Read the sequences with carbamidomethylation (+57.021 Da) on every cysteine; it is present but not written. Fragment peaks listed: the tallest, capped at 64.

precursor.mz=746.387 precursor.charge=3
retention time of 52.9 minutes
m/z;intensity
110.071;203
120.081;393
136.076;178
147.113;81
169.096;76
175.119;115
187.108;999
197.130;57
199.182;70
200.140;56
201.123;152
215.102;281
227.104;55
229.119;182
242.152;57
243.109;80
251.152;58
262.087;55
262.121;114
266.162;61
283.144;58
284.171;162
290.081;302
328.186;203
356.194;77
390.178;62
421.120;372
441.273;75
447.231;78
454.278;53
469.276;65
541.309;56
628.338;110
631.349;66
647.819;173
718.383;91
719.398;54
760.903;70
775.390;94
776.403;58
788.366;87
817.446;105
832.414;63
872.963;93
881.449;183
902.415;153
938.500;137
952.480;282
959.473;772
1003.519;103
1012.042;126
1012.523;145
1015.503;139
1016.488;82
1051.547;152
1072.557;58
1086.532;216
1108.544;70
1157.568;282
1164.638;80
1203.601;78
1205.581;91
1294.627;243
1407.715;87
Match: DVFNQLLIHAALNCSSGLHK
Reliability: 99%
Chemical formula: C98H157N29O29S
Calculated mass: 2236.1423 Da
Share of listed intensity explained: 52%
Cleavages seen: 16 of 19
Observed mass: 2236.139 Da
Residues the ladder does not order: D1-V2, N4-Q5, G17-L18
Ions assigned: 110.071 [Imm-H], 120.081 [Imm-F], 147.113 [y1], 187.108 [a2], 215.102 [b2], 242.152 [int. QL], 243.109 [int. NQ], 251.152 [int. IH], 262.121 [int. FN], 266.162 [y2-H2O], 284.171 [y2], 356.194 [int. NQL], 390.178 [int. FNQ], 454.278 [y4], 469.276 [int. NQLL], 541.309 [y5], 628.338 [y6], 647.819 [y12²⁺], 760.903 [y14²⁺], 788.366 [y7], 817.446 [y15²⁺], 872.963 [y16-NH3²⁺], 902.415 [y8], 938.500 [y17²⁺], 1003.519 [y18-NH3²⁺], 1012.042 [y18²⁺], 1015.503 [y9], 1086.532 [y10], 1157.568 [y11], 1294.627 [y12], 1407.715 [y13]
Apparently also in the isolation window: DIVLVAYSALGSQR, 2+, precursor 746.41. Ions: 175.119 [y1], 229.119 [b2], 328.186 [b3], 441.273 [b4], 447.231 [y4], 631.349 [y6], 718.383 [y7], 881.449 [y8], 952.480 [y9], 1051.547 [y10], 1164.638 [y11]

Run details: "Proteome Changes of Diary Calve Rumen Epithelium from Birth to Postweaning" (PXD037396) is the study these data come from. Organism: Bos taurus. Conditions of this sample: strain: Holstein; material: rumen epithelium. Enzyme used for proteolysis: trypsin. Acquisition details: instrument Q Exactive HF, fragmentation HCD.